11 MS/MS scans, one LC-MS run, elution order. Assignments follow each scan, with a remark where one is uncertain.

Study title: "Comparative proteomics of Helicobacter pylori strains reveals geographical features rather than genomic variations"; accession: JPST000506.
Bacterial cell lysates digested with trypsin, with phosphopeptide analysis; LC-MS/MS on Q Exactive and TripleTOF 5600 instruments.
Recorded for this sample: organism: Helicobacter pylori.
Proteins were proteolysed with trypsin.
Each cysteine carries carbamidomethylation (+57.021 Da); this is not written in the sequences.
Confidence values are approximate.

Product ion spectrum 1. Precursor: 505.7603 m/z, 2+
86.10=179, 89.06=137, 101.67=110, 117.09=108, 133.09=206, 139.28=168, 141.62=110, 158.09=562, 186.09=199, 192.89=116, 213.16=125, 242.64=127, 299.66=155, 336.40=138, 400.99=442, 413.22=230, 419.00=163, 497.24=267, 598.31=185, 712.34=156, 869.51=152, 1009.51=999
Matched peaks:
- 598.31: y5
- 299.66: y5^2
- 712.34: y6
- 413.22: y7^2
- 186.09: b2
- 158.09: a2
- 497.24: prec-NH3^2
- 86.10: imm(L/I)
Match: NALNHANTR
Reliability: highly likely, 90%
PTMs: none; Molecular formula: C40H67N17O14; Precursor error: +0.7 ppm; Explained intensity: 38%; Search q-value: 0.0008; Protein's organism: Helicobacter pylori; Measured neutral mass: 1009.506 Da

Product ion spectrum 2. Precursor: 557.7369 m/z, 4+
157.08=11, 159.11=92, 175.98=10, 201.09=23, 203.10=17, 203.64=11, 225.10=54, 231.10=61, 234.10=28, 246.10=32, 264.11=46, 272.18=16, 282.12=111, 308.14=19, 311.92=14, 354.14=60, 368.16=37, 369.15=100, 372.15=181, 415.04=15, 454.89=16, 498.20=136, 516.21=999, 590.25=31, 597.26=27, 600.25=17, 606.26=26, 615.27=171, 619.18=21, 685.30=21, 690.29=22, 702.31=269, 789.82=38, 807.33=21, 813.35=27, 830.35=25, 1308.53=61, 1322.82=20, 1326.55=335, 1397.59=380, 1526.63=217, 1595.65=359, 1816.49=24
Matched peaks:
- 372.15: y3
- 516.21: y5
- 615.27: y6
- 308.14: y6^2
- 702.31: y7
- 231.10: b2
- 368.16: b3
- 606.26: b5
- 830.35: b7
- 1326.55: b11
- 1397.59: b12
- 1526.63: b13
- 807.33: b14^2
- 354.14: y3-H2O
- 498.20: y5-H2O
- 597.26: y6-H2O
- 813.35: y8-H2O
- 590.25: b10-H2O^2
- 1308.53: b11-H2O
- 690.29: b12-H2O^2
- 1595.65: b14-H2O
- 203.10: a2
- 201.09: int. EA
- 225.10: int. HS
- 264.11: int. GSH-H2O
- 282.12: int. GSH
- 369.15: int. GSHS
Match: TEHTHSHHTEEAESVGSHSE
Reliability: almost certain, 99%
PTMs: none; Molecular formula: C89H130N30O38; Precursor error: +1.0 ppm; Explained intensity: 91%; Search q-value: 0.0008; Protein's organism: Helicobacter pylori; Measured neutral mass: 2226.918 Da

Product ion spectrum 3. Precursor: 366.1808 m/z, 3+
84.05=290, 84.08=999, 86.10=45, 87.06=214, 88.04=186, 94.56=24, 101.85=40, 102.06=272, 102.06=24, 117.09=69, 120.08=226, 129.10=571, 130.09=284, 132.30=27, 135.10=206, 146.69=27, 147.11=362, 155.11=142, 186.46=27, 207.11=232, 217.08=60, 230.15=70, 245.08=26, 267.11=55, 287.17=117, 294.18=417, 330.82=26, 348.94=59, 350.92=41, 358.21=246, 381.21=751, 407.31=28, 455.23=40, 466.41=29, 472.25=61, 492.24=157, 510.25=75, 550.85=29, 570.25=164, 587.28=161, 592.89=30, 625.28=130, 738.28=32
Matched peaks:
- 147.11: y1
- 294.18: y2
- 381.21: y3
- 510.25: y4
- 625.28: y5
- 230.15: b2
- 287.17: b3
- 358.21: b4
- 472.25: b5
- 587.28: b6
- 129.10: y1-H2O
- 130.09: y1-NH3
- 492.24: y4-H2O
- 455.23: b5-NH3
- 570.25: b6-NH3
- 217.08: int. ES
- 245.08: int. DE
- 84.05: imm(E-H2O)
- 84.08: imm(K-NH3)
- 87.06: imm(N)
- 88.04: imm(D)
- 102.06: imm(E)
- 120.08: imm(F)
Match: KTGANDESFK
Reliability: almost certain, 99%
PTMs: none; Molecular formula: C46H73N13O18; Precursor error: +0.8 ppm; Explained intensity: 83%; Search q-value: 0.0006; Measured neutral mass: 1095.521 Da

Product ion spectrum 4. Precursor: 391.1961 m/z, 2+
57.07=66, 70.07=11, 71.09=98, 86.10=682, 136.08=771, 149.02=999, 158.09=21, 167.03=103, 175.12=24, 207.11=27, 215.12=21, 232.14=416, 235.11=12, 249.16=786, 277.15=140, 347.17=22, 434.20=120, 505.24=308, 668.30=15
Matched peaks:
- 175.12: y1
- 232.14: y2
- 347.17: y3
- 434.20: y4
- 505.24: y5
- 668.30: y6
- 277.15: b2
- 158.09: y1-NH3
- 215.12: y2-NH3
- 249.16: a2
- 207.11: int. YA-CO
- 235.11: int. YA
- 86.10: imm(L/I)
- 136.08: imm(Y)
Match: LYASDGR
Reliability: almost certain, 99%
PTMs: none; Molecular formula: C33H52N10O12; Precursor error: +1.3 ppm; Explained intensity: 72%; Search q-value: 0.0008; Measured neutral mass: 780.378 Da

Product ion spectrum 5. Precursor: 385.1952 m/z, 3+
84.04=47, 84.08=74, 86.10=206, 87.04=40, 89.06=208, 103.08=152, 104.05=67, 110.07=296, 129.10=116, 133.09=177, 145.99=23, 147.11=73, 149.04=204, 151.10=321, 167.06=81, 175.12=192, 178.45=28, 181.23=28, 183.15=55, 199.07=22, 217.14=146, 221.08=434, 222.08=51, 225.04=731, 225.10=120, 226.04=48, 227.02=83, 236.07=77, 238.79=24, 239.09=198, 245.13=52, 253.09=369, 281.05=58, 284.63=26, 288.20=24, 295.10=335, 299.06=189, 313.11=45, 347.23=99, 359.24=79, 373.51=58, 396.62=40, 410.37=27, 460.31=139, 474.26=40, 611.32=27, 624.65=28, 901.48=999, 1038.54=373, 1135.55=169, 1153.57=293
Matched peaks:
- 175.12: y1
- 288.20: y2
- 359.24: y3
- 901.48: y8
- 1038.54: y9
- 253.09: b2
- 225.10: a2
- 1153.57: prec
- 86.10: imm(L/I)
- 110.07: imm(H)
Match: DHGDRDVALR
Reliability: almost certain, 98%
PTMs: none; Molecular formula: C46H76N18O17; Precursor error: +0.2 ppm; Explained intensity: 38%; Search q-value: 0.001; Protein's organism: Helicobacter pylori; Measured neutral mass: 1152.564 Da

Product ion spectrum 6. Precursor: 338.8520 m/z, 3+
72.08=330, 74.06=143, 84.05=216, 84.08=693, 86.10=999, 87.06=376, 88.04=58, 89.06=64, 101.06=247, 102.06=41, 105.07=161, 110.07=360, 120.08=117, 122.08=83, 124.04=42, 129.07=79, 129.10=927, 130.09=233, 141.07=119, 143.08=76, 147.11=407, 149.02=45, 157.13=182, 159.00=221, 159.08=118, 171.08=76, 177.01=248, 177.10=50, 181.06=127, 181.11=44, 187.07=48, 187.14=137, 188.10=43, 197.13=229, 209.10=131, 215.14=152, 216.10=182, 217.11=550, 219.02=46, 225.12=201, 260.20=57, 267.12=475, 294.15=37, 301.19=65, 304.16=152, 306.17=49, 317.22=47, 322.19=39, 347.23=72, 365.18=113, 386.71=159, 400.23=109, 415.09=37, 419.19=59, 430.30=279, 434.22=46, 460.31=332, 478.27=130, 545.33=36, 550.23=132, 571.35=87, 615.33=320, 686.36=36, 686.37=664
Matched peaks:
- 147.11: y1
- 74.06: y1^2
- 294.15: y2
- 365.18: y3
- 478.27: y4
- 615.33: y5
- 686.37: y6
- 216.10: b2
- 129.10: y1-H2O
- 130.09: y1-NH3
- 87.06: a1
- 188.10: a2
- 301.19: a3
- 322.19: int. LAH
- 84.08: imm(K-NH3)
- 86.10: imm(L/I)
- 110.07: imm(H)
Match: NTLAHIAM[+15.9949]K
Reliability: almost certain, 99%
PTMs: oxidation on M8; Molecular formula: C43H75N13O13S; Precursor error: +1.3 ppm; Explained intensity: 47%; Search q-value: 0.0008; Protein's organism: Helicobacter pylori; Measured neutral mass: 1013.534 Da

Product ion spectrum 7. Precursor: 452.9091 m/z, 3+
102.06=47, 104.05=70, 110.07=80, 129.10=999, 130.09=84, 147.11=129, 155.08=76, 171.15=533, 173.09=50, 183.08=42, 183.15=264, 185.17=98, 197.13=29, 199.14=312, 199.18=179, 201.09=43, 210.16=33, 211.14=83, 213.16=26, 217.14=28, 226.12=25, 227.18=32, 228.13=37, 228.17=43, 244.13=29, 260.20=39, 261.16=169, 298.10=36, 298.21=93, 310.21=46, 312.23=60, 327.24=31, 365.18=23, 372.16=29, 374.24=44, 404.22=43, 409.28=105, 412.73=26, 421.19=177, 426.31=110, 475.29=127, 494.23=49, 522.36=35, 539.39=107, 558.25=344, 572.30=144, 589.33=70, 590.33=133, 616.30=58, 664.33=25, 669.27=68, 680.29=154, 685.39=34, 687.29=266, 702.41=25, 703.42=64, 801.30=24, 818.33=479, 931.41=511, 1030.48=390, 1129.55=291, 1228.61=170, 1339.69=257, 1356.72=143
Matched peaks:
- 147.11: y1
- 261.16: y2
- 421.19: y3
- 558.25: y4
- 687.29: y5
- 818.33: y6
- 931.41: y7
- 1030.48: y8
- 1129.55: y9
- 1228.61: y10
- 228.17: b2
- 327.24: b3
- 426.31: b4
- 539.39: b5
- 129.10: y1-H2O
- 130.09: y1-NH3
- 244.13: y2-NH3
- 669.27: y5-H2O
- 801.30: y6-NH3
- 210.16: b2-H2O
- 211.14: b2-NH3
- 310.21: b3-NH3
- 409.28: b4-NH3
- 522.36: b5-NH3
- 1356.72: prec
- 171.15: int. VV-CO
- 185.17: int. VI-CO
- 199.14: int. VV
- 213.16: int. VI
- 298.10: int. HC
- 298.21: int. VVV
- 312.23: int. VVI
- 102.06: imm(E)
- 104.05: imm(M)
- 110.07: imm(H)
Match: KVVVIMEHCNK
Reliability: almost certain, 99%
PTMs: only the fixed ones; Molecular formula: C58H101N17O16S2; Precursor error: +0.1 ppm; Explained intensity: 74%; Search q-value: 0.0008; Protein's organism: Helicobacter pylori; Measured neutral mass: 1355.705 Da

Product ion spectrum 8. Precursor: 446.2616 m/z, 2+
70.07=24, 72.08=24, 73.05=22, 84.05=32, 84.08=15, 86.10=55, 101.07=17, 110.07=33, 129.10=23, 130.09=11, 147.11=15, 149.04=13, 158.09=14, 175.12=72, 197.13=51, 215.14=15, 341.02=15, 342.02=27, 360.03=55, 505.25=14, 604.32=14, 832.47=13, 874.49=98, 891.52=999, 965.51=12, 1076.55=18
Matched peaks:
- 175.12: y1
- 505.25: b4
- 604.32: b5
- 158.09: y1-NH3
- 891.52: prec
- 72.08: imm(V)
- 84.05: imm(Q-NH3)
- 86.10: imm(L/I)
- 101.07: imm(Q)
Match: RGYQVLR
Reliability: highly likely, 90%
PTMs: none; Molecular formula: C39H66N14O10; Precursor error: +0.0 ppm; Explained intensity: 73%; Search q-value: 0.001; Measured neutral mass: 890.509 Da

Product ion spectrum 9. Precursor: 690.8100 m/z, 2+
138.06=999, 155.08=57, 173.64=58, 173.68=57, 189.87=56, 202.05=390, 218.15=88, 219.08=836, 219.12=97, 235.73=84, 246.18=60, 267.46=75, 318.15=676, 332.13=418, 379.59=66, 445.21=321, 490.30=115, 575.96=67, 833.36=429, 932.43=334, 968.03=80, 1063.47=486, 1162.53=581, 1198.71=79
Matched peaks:
- 218.15: y2
- 833.36: y7
- 932.43: y8
- 1063.47: y9
- 1162.53: y10
- 219.08: b2
- 318.15: b3
- 155.08: b2-CH4SO
Match: AM[+15.9949]VMVNNEEEAK
Reliability: highly likely, 90%
PTMs: oxidation on M2; Molecular formula: C55H93N15O22S2; Precursor error: -0.5 ppm; Explained intensity: 54%; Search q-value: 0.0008; Measured neutral mass: 1379.605 Da

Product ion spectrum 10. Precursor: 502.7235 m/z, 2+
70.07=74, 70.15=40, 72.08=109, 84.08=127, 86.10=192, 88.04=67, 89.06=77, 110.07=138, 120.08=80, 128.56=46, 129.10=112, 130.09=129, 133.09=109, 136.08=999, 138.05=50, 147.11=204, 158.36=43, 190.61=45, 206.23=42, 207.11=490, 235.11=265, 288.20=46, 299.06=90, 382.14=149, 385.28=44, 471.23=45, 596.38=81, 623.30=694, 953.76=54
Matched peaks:
- 147.11: y1
- 623.30: y5
- 235.11: b2
- 382.14: b3
- 129.10: y1-H2O
- 130.09: y1-NH3
- 207.11: a2
- 70.07: imm(P)
- 84.08: imm(K-NH3)
- 136.08: imm(Y)
Match: YAM[+15.9949]PESYK
Reliability: highly likely, 90%
PTMs: oxidation on M3; Molecular formula: C45H65N9O15S; Precursor error: +0.4 ppm; Explained intensity: 70%; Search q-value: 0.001; Protein's organism: Helicobacter pylori; Measured neutral mass: 1003.432 Da

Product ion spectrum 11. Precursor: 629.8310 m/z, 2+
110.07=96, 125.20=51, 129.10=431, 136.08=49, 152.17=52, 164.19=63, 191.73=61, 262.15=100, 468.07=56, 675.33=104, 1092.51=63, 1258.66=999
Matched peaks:
- 262.15: y2
- 675.33: y5
- 1258.66: prec
- 110.07: imm(H)
Match: KVENLHFESR
Reliability: about even, 60%
Measured neutral mass: 1257.647 Da